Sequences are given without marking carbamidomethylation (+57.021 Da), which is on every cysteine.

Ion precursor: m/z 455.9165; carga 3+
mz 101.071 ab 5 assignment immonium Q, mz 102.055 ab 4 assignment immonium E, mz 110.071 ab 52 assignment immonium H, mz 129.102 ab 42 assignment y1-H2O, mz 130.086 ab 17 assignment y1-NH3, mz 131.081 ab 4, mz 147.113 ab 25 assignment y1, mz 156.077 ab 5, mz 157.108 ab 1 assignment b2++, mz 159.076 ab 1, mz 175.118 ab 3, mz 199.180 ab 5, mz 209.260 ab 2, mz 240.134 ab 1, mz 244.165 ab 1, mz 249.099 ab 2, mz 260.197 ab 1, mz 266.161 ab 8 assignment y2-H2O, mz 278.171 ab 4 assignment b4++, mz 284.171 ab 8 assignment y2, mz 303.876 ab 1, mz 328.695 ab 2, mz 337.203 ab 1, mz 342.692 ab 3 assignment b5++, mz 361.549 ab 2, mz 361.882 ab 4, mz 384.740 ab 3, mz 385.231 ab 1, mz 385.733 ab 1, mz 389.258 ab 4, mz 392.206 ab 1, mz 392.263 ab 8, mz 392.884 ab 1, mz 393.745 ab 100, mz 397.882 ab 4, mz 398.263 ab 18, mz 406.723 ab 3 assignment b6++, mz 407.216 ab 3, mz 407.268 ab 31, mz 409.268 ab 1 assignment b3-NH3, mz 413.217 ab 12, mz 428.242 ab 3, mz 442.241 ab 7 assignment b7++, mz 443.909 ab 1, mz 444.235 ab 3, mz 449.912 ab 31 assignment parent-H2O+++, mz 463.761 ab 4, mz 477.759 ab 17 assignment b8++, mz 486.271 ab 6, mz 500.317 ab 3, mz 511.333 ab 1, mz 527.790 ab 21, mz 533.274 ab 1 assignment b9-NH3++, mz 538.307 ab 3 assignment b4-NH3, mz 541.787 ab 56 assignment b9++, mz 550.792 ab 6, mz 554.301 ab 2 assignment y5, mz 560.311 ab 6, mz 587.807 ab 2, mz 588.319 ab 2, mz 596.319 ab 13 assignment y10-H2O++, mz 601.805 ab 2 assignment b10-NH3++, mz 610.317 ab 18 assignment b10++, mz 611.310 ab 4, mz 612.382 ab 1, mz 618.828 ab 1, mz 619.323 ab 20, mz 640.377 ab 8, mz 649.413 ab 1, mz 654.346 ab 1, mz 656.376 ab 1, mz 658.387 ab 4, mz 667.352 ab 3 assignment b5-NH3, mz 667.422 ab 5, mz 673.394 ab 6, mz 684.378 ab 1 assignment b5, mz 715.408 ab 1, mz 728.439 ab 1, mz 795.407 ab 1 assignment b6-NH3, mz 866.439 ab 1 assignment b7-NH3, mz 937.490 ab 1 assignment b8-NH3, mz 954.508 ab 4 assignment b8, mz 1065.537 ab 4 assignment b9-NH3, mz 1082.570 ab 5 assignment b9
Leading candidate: RRLEEQAAQHK
Confidence: 99%
Other possibilities: nothing close
Chemical formula: C56H96N22O18
Monoisotopic mass: 1364.7273 Da
Intensity explained: 51%
Bonds covered: 8 of 10
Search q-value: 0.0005
From protein: Plectin (PLEC, Q15149)
Residues: 2015-2025
Neutral mass: 1364.728 Da
Stretches of unproven order: L3-E4

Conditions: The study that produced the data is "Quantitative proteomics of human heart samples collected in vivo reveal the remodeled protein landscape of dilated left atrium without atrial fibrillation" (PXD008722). In terms of species, the sample is from Homo sapiens. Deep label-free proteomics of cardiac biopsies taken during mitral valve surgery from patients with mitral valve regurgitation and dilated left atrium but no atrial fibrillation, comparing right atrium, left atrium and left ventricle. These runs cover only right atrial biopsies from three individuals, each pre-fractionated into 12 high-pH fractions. Sample conditions: material: right atrium biopsy; clinical group: mitral valve regurgitation; fraction: 1. enzyme=trypsin. Instrument used: Q Exactive. Fragmentation used: HCD.